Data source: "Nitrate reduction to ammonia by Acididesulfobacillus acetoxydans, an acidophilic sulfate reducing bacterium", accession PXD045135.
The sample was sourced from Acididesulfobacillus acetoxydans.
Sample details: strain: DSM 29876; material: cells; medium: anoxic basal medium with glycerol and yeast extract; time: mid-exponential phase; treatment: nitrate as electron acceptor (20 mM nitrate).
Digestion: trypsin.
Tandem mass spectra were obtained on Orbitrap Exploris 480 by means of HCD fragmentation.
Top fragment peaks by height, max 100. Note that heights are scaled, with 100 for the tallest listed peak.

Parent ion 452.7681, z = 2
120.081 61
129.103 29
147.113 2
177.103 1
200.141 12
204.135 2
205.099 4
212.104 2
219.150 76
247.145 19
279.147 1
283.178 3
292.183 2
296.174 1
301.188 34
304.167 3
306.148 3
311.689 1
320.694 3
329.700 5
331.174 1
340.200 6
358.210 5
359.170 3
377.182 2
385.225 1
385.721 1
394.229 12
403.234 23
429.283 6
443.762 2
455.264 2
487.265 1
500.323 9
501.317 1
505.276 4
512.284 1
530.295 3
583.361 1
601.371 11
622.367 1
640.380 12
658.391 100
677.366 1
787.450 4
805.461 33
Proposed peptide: VFGTAKPGK
Estimated probability: 99%
Calculated mass: 903.5178 Da
Error: +4.2 ppm
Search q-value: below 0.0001
Protein match: Glycoside hydrolase superfamily (DEACI_0510, A0A8S0XAI4)
Location: 374-382
Protein's organism: Acididesulfobacillus acetoxydans
Residues the ladder does not order: none
What each peak is: {"120.081": "F immonium", "129.103": "y1-H2O", "147.113": "y1", "177.103": "internal FG-CO", "200.141": "internal AK", "204.135": "y2", "205.099": "internal FG", "219.150": "a2", "247.145": "b2", "283.178": "y3-H2O", "292.183": "y6-H2O²⁺", "301.188": "y3", "304.167": "b3", "306.148": "internal FGT", "320.694": "y7-H2O²⁺", "329.700": "y7²⁺", "358.210": "internal GTAK", "377.182": "internal FGTA", "394.229": "y8-H2O²⁺", "403.234": "y8²⁺", "429.283": "y4", "443.762": "precursor-H2O²⁺", "500.323": "y5", "583.361": "y6-H2O", "601.371": "y6", "640.380": "y7-H2O", "658.391": "y7", "787.450": "y8-H2O", "805.461": "y8"}